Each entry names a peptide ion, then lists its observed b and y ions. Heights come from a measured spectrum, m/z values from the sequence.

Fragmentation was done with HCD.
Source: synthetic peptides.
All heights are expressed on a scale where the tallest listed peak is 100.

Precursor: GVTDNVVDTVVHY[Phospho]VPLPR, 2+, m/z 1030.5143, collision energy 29
175.119 5 y1
272.172 87 y2
482.309 81 y4
487.215 10 b5
581.377 32 y5
586.283 41 b6
630.829 9 y10(2+)
685.352 6 b7
688.342 16 y11(2+)
737.876 36 y12(2+)
787.411 17 y13(2+)
824.407 56 y6
844.432 54 y14(2+)
901.426 9 b9
901.945 9 y15(2+)
952.469 41 y16(2+)
961.466 100 y7
1060.534 99 y8
1159.602 30 y9
1236.622 18 b12
1260.650 46 y10
1375.677 71 y11
1474.745 81 y12
1479.652 27 b13
1578.720 31 b14
1788.857 29 b16

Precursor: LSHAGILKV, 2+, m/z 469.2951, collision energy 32
118.086 11 y1
201.123 6 b2
246.181 43 y2
338.182 23 b3
359.265 9 y3
369.237 31 y7(2+)
409.219 14 b4
412.753 20 y8(2+)
466.241 51 b5
529.371 14 y5
579.325 100 b6
600.408 20 y6
692.409 34 b7
737.467 9 y7
824.499 9 y8

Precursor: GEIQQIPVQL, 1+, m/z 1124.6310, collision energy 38
132.102 8 y1
187.071 100 b2
260.160 63 y2
300.155 97 b3
359.229 9 y3
428.214 51 b4
456.282 35 y4
556.273 34 b5
569.366 6 y5
669.357 4 b6

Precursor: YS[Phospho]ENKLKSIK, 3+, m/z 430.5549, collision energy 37
147.113 100 y1
260.197 24 y2
294.708 1 y5(2+)
331.069 1 b2
347.229 58 y3
358.755 4 y6(2+)
415.777 9 y7(2+)
475.324 34 y4
588.408 32 y5
716.503 11 y6
830.546 5 y7